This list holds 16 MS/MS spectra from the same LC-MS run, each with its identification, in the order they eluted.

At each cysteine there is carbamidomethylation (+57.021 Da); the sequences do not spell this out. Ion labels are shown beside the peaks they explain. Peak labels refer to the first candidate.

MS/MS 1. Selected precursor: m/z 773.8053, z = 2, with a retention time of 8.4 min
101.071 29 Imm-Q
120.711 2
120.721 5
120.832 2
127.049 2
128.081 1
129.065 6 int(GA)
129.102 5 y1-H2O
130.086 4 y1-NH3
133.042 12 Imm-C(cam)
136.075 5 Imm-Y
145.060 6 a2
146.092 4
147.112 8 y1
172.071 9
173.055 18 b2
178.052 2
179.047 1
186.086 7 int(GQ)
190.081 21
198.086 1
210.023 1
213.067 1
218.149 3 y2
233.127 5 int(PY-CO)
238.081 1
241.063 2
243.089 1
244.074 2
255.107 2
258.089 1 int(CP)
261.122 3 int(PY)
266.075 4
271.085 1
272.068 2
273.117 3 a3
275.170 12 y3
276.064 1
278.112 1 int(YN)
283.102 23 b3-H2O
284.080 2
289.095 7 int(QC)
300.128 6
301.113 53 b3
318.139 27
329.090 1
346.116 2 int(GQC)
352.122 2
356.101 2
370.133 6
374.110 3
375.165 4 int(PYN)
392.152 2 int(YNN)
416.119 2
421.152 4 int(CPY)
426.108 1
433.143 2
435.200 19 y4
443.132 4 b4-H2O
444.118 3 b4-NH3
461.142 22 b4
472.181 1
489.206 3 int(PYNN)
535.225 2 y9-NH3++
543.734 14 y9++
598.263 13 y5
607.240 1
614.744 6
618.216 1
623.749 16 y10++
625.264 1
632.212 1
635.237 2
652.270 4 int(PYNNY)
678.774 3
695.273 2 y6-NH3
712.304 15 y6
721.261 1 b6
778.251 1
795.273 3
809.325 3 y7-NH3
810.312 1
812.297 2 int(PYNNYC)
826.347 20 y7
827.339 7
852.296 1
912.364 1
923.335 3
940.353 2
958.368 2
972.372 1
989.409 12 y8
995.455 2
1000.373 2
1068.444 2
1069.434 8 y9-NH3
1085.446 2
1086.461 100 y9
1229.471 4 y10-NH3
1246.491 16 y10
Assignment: DGQCPYNNYCGAK
Conf.: very high, 99%

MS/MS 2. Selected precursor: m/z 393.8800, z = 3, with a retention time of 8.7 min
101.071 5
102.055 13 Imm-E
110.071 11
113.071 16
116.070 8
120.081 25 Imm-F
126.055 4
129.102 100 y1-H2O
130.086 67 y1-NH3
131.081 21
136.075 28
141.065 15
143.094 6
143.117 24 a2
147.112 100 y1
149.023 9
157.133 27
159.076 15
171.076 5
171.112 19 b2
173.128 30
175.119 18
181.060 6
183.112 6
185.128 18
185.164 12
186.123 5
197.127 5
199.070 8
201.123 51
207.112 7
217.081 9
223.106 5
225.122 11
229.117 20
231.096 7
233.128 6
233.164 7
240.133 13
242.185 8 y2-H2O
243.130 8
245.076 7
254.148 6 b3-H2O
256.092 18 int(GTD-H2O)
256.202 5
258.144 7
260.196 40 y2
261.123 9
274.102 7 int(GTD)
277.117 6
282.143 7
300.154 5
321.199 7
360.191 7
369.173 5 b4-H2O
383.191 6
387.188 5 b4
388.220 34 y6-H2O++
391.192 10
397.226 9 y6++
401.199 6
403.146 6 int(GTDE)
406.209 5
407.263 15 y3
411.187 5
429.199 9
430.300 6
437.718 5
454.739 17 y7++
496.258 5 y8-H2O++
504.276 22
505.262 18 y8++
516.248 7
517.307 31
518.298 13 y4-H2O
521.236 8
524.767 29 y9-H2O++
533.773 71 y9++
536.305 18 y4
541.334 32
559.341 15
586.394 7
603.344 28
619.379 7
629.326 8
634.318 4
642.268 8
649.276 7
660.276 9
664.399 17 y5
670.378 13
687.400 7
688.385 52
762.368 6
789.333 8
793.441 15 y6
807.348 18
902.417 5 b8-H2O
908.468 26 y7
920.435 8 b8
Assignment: IGTDEKEFIK
Conf.: very high, 99%

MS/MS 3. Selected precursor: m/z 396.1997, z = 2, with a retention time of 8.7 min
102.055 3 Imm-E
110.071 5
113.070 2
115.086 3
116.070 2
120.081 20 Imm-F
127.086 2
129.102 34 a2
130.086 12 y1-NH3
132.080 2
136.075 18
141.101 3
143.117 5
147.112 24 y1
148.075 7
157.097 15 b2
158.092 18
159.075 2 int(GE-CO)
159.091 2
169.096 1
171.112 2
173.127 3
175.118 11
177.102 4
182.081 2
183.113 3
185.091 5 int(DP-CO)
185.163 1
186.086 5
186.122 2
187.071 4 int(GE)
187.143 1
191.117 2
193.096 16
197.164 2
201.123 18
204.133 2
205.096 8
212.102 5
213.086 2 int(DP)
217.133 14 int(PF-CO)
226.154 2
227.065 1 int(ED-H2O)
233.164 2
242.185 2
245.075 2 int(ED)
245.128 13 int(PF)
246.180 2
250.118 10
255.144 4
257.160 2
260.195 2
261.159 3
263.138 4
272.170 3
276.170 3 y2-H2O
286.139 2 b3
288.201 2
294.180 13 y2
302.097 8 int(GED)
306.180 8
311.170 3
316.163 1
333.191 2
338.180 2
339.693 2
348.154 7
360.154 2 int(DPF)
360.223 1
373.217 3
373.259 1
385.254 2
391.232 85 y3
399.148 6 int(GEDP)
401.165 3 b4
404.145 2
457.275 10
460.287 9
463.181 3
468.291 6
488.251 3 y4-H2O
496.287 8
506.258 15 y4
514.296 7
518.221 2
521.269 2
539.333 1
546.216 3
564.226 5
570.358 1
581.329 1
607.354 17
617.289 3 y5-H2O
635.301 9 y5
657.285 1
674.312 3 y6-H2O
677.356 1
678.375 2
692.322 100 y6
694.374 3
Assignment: VGEDPFK
Conf.: very high, 99%

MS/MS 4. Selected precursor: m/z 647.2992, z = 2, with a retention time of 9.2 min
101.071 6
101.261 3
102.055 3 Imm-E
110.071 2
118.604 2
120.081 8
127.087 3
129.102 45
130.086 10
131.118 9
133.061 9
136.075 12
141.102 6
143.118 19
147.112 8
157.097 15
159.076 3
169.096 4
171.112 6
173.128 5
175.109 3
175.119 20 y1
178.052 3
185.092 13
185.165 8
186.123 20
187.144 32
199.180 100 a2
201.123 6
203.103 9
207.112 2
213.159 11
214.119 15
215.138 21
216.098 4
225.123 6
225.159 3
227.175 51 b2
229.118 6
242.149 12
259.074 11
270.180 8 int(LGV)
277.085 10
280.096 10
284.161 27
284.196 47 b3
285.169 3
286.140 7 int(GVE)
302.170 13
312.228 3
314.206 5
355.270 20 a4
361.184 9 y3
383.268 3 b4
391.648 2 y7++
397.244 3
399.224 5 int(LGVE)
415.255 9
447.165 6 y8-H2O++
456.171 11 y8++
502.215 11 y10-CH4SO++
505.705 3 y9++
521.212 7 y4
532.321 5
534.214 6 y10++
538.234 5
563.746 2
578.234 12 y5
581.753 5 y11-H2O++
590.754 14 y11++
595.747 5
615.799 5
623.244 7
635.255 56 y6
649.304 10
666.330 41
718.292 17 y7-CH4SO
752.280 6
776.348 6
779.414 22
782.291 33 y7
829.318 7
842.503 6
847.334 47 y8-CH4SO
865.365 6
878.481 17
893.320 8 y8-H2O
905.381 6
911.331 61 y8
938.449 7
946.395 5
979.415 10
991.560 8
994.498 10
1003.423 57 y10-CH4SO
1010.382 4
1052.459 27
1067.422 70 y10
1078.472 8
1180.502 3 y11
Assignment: LLGVEM[Oxidation]GGCGER
Conf.: very high, 99%

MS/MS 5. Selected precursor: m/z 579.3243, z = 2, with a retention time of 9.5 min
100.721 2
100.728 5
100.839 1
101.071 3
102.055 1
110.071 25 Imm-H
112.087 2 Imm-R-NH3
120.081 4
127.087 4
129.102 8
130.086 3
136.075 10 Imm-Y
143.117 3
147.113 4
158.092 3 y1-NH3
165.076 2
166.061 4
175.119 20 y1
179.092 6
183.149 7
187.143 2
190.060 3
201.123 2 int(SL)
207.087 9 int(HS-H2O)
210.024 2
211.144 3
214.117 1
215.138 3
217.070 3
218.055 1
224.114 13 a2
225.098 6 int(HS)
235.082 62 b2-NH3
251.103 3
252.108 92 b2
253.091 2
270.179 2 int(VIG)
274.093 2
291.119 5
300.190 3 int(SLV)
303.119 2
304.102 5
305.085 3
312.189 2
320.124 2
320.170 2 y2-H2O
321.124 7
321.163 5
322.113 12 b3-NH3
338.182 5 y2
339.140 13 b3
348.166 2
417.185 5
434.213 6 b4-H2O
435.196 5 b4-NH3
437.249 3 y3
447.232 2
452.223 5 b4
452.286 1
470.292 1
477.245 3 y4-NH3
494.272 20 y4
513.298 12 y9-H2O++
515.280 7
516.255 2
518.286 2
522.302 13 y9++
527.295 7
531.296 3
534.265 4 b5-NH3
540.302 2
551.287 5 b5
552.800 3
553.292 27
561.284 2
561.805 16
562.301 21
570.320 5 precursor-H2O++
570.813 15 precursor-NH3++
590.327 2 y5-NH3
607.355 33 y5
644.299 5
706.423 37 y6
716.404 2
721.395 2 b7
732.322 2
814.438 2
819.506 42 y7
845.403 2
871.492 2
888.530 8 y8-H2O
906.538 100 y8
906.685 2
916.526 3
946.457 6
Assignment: NHSLVIGVYR
Conf.: very high, 99%

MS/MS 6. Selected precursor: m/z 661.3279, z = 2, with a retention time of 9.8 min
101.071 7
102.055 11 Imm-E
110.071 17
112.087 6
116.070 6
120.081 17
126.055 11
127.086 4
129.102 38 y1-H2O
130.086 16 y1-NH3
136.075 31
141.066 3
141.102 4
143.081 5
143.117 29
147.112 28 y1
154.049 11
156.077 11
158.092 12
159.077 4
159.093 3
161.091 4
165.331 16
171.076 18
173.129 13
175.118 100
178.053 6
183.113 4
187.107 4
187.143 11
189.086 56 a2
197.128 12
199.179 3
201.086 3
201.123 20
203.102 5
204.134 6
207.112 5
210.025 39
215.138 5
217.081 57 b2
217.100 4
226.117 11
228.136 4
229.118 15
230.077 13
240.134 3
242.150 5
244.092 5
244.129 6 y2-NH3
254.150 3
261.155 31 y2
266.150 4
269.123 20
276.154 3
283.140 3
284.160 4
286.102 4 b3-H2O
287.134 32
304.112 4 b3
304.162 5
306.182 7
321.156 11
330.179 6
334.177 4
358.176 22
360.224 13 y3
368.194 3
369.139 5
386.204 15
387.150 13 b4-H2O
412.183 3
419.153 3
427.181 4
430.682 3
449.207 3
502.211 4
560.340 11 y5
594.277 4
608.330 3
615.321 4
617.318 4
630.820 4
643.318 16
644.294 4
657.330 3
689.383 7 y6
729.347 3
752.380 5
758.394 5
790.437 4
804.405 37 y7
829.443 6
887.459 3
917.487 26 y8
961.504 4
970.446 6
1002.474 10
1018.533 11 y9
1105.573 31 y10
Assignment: SESTLDESLVNK
Conf.: very high, 99%

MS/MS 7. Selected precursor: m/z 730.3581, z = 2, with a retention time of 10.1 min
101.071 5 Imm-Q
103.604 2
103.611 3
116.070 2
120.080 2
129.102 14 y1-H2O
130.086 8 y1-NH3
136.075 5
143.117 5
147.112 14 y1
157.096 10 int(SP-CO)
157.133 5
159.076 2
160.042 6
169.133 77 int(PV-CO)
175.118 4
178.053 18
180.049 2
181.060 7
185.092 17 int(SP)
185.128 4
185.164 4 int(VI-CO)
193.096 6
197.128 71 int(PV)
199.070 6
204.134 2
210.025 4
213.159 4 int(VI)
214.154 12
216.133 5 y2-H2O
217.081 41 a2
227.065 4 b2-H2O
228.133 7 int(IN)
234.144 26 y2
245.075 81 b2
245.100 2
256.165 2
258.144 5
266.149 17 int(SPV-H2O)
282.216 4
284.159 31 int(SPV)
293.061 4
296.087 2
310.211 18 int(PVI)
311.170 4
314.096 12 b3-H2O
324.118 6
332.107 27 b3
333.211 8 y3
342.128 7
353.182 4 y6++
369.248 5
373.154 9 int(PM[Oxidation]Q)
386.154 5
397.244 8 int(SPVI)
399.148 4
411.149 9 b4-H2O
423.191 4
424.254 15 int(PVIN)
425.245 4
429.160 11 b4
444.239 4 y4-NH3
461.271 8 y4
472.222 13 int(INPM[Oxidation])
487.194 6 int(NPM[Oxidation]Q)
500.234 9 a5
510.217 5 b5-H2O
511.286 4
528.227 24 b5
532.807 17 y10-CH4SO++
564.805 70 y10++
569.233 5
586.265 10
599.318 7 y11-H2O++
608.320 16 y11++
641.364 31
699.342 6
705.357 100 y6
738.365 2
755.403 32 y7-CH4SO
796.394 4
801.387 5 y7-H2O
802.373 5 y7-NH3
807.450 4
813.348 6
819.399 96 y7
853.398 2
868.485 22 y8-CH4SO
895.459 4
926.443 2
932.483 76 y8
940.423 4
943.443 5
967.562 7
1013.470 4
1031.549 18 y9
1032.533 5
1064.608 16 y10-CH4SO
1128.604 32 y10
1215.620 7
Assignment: DESPVINPM[Oxidation]QVSK
Conf.: very high, 99%

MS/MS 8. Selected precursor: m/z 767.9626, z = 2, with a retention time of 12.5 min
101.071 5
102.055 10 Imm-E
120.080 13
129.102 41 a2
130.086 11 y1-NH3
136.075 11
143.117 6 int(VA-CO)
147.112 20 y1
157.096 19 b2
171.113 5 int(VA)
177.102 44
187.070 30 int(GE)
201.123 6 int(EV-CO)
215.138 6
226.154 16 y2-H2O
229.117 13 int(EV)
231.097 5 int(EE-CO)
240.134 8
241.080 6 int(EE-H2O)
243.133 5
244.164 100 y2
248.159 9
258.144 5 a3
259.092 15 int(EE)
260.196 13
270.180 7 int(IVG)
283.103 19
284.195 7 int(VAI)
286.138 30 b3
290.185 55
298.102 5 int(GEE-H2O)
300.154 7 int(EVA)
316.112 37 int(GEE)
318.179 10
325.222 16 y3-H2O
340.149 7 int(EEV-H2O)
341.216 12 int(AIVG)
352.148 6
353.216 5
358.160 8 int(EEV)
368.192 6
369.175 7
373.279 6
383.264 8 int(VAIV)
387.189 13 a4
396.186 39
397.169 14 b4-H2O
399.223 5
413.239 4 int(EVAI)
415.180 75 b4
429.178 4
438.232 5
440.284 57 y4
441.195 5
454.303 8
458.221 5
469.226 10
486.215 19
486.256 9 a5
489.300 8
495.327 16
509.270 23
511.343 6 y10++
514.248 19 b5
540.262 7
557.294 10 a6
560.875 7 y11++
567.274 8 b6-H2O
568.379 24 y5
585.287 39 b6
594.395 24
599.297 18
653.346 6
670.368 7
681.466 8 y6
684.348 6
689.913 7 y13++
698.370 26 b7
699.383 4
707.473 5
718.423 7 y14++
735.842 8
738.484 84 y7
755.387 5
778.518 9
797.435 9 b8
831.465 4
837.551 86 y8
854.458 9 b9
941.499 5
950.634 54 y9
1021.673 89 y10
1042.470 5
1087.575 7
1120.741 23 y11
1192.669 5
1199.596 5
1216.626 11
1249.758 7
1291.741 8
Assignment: VGEEVAIVGIKPVPK
Conf.: very high, 99%

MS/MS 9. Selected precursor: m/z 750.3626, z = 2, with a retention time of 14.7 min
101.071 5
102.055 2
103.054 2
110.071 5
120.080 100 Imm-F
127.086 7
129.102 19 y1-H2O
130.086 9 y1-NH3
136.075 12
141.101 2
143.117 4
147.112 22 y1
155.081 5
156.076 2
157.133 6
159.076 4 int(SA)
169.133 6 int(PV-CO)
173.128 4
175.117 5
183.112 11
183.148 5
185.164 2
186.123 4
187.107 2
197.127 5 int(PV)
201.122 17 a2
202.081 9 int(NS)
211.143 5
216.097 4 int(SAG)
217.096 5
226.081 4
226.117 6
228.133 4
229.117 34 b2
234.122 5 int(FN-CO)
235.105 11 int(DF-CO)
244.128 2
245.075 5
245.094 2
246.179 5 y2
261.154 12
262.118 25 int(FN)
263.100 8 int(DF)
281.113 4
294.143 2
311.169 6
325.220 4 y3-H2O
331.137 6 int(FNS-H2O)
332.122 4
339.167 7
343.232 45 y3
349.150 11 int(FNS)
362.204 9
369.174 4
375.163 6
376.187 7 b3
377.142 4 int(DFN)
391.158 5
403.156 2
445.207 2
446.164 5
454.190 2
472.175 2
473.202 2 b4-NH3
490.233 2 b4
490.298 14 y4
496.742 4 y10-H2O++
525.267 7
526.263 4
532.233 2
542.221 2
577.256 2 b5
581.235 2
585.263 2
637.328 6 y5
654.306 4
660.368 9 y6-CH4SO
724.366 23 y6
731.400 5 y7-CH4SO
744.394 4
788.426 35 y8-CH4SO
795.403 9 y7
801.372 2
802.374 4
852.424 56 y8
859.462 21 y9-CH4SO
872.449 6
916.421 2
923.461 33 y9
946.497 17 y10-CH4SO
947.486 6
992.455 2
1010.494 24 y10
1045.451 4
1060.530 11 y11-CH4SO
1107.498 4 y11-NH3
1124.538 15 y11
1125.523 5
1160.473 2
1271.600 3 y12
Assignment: LDFNSAGASM[Oxidation]FPVK
Conf.: very high, 99%

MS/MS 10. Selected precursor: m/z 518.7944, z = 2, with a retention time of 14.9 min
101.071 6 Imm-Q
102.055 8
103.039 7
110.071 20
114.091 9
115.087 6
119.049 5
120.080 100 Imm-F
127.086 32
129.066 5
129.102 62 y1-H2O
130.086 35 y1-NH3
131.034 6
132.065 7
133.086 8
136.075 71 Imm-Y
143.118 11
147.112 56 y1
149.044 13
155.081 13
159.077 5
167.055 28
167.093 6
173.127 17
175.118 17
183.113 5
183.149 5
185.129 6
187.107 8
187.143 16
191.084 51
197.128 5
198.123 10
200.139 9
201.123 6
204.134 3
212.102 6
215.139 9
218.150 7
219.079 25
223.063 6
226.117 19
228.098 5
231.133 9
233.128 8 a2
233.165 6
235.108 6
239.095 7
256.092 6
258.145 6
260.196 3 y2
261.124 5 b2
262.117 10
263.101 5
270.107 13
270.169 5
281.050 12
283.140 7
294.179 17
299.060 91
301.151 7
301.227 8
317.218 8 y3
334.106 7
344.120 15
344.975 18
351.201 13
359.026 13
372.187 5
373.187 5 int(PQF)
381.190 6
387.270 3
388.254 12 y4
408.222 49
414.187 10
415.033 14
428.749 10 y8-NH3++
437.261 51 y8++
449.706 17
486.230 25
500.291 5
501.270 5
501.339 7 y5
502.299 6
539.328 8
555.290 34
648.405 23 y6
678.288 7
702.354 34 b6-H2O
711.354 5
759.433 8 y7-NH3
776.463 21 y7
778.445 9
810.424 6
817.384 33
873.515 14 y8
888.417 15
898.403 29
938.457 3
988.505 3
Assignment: YPQFLAGIK
Conf.: very high, 99%

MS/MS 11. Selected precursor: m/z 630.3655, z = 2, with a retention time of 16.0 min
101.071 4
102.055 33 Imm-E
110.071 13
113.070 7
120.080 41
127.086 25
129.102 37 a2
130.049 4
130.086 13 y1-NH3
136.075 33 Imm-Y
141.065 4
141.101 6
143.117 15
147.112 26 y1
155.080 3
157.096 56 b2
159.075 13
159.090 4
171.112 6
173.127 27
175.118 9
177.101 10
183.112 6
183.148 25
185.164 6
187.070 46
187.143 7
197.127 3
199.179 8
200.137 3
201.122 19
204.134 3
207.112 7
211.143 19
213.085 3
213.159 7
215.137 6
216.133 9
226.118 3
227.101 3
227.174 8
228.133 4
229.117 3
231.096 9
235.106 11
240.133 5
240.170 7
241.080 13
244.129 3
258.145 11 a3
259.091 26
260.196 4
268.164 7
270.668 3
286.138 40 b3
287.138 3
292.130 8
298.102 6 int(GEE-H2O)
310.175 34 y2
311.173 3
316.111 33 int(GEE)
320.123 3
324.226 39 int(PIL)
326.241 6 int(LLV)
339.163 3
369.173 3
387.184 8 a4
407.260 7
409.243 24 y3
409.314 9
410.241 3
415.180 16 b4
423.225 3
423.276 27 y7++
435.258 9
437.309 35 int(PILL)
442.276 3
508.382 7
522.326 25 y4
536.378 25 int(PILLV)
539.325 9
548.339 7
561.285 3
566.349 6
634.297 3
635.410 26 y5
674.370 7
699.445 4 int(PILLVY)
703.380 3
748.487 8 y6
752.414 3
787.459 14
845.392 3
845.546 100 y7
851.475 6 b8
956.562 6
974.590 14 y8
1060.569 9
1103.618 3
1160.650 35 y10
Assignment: VGEEPILLVYK
Conf.: very high, 99%

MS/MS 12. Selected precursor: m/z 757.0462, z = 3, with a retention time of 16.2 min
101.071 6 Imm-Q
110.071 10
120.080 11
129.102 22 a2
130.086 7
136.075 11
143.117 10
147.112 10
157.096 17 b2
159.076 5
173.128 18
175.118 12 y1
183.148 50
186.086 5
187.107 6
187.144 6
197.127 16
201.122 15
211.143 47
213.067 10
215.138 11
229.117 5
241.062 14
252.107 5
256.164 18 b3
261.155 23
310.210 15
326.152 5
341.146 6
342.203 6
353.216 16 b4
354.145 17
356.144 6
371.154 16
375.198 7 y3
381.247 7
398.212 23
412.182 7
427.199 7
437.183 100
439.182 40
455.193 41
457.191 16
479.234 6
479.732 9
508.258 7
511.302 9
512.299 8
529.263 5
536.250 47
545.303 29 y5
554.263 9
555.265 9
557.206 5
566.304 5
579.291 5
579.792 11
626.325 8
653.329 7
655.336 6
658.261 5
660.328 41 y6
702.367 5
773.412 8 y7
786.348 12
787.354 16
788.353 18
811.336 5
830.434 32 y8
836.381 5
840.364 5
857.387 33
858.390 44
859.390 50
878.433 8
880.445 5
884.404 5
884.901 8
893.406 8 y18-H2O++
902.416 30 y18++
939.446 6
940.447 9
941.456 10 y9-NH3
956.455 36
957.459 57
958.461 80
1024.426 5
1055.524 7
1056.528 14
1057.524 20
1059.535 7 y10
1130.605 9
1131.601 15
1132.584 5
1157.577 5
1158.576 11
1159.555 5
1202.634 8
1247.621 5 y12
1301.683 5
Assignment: GVVPIPGTDGETSTQGLDGLAER
Conf.: very high, 99%

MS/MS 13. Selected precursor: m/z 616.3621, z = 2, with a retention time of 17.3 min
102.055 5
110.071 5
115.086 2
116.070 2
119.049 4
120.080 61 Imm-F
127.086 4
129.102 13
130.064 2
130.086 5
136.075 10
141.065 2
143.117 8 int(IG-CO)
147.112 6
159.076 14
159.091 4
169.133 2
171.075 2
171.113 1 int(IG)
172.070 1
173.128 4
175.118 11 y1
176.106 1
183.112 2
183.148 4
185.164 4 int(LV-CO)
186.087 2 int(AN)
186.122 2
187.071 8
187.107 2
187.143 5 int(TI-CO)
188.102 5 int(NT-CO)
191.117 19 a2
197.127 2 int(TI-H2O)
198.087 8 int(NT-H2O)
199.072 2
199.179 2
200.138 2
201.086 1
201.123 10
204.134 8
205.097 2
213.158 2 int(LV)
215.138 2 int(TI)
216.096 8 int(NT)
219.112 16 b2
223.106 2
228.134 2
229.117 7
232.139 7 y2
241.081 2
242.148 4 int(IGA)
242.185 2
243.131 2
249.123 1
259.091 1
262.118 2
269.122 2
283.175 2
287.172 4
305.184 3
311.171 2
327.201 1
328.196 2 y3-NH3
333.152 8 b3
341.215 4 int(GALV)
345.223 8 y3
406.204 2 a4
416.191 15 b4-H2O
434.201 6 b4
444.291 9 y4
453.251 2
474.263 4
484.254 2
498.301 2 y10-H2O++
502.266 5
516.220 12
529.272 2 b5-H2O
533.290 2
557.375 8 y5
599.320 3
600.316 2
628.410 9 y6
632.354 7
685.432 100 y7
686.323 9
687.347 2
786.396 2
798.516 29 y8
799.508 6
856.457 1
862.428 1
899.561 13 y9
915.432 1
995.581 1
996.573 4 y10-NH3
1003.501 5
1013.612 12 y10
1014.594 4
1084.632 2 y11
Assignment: FANTIGALVLGR
Conf.: very high, 99%

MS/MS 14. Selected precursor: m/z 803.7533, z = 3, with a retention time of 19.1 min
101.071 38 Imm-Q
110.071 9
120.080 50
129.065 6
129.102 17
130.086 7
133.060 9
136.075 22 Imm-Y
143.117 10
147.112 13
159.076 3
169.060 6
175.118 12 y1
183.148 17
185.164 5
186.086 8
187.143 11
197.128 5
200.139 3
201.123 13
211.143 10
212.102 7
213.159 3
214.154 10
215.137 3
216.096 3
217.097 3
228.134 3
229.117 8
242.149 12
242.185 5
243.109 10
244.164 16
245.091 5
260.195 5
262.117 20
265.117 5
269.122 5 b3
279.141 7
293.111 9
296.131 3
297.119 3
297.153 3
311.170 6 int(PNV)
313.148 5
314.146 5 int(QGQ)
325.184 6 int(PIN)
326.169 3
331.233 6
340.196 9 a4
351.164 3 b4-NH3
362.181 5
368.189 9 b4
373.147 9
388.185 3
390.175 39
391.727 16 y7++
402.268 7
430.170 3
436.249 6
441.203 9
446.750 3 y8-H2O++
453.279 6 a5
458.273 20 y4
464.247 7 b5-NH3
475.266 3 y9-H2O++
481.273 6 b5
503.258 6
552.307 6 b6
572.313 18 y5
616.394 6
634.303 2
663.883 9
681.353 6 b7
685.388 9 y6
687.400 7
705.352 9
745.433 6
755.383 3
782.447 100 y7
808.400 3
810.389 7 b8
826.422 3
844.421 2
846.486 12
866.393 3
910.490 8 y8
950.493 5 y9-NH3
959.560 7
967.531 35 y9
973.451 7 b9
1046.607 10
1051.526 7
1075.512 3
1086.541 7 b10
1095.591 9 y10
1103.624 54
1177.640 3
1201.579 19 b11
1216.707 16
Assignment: GPNVLAEEYLDIQGQPINPSVR
Conf.: very high, 99%

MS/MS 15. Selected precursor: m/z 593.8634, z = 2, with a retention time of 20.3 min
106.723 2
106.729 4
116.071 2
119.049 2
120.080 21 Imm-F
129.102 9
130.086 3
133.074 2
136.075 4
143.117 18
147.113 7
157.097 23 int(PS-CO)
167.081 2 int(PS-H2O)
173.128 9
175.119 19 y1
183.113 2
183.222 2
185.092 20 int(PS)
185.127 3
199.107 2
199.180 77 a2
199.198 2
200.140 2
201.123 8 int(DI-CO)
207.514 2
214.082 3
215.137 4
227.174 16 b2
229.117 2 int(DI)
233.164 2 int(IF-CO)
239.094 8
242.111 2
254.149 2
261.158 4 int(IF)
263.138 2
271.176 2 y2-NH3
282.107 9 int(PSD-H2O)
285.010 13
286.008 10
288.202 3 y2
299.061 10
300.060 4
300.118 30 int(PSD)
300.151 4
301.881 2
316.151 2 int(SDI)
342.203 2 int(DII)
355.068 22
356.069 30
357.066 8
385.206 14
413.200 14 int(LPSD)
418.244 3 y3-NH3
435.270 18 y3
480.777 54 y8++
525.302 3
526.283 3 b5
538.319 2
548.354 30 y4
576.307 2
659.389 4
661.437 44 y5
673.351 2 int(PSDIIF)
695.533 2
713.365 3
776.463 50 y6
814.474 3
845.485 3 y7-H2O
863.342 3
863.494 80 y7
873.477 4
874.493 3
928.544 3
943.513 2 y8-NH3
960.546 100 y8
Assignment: LLPSDIIFLR
Conf.: very high, 99%

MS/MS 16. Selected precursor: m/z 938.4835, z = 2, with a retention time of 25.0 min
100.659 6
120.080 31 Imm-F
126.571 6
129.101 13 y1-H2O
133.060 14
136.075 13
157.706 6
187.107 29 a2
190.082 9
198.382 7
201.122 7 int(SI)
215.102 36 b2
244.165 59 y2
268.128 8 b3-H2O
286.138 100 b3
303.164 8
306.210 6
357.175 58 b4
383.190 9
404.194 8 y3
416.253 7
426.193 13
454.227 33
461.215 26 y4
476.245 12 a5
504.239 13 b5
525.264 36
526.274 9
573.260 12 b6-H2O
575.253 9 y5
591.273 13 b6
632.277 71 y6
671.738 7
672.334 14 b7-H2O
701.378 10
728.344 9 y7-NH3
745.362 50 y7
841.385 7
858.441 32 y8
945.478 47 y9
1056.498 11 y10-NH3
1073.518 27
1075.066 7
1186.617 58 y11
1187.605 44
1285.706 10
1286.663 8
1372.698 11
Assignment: DVAAFSVLQSILGNGCPK
Conf.: very high, 99%

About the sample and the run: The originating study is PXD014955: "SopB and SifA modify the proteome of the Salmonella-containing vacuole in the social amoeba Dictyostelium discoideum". Organisms in this study: Dictyostelium discoideum and Salmonella enterica subsp. enterica serovar Typhimurium str. 14028S. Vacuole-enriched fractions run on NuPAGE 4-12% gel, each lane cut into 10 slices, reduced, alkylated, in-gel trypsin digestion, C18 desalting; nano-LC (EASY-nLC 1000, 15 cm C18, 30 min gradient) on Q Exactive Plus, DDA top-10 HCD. Experimental condition: fraction: gel slice 6. The digestion used trypsin. Fragmentation was done with HCD.